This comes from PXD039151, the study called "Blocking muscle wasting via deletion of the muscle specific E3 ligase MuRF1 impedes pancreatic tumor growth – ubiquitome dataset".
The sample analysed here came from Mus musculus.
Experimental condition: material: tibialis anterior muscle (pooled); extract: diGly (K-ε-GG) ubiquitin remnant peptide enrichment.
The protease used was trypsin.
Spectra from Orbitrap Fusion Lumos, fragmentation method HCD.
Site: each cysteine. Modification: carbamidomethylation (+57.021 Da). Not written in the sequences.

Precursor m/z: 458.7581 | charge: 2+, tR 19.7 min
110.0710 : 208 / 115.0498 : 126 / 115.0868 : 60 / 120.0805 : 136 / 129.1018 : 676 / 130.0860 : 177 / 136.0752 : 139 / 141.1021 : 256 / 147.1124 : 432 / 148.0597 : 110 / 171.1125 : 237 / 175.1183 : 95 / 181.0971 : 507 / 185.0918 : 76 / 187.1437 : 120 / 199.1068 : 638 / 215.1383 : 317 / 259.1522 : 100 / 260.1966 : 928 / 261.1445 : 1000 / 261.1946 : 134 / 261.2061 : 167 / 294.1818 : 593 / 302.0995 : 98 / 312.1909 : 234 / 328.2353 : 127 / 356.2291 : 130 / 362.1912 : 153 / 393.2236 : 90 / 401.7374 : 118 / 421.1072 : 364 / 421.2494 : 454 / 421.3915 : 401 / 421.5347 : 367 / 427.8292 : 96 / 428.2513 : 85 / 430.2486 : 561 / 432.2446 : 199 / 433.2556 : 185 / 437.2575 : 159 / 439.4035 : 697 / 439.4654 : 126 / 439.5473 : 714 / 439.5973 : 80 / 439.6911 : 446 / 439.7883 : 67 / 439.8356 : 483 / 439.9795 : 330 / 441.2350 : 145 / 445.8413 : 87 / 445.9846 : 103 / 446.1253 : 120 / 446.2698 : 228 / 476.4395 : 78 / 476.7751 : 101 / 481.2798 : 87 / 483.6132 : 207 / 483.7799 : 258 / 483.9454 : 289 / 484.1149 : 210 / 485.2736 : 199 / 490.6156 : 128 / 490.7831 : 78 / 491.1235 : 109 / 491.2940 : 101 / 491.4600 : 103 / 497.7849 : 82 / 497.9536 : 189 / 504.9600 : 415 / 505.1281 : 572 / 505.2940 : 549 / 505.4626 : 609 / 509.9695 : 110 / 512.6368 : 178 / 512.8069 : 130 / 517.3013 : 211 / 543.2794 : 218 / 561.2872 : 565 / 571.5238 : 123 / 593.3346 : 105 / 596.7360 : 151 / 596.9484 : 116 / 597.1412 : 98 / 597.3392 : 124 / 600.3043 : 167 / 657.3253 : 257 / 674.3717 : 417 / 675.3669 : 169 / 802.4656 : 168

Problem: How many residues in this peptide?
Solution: Its length is 7 residues.

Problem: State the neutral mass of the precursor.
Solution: M = (m/z − 1.00728) × 2 = 915.502 Da.

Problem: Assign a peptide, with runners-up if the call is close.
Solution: K(gg)LEGDLK, 0.98

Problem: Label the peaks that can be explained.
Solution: 147.1124 is y1 +K | 260.1966 is y2 +L | 432.2446 is y4 +GD | 561.2872 is y5 +E | 674.3717 is y6 +L | 356.2291 is b2 +K(gg)L | 485.2736 is b3 +E | 657.3253 is b5 +GD | 129.1018 is y1-18 | 130.0860 is y1-17 | 543.2794 is y5-18 | 328.2353 is a2

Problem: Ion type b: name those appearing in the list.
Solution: b2, b3 and b5.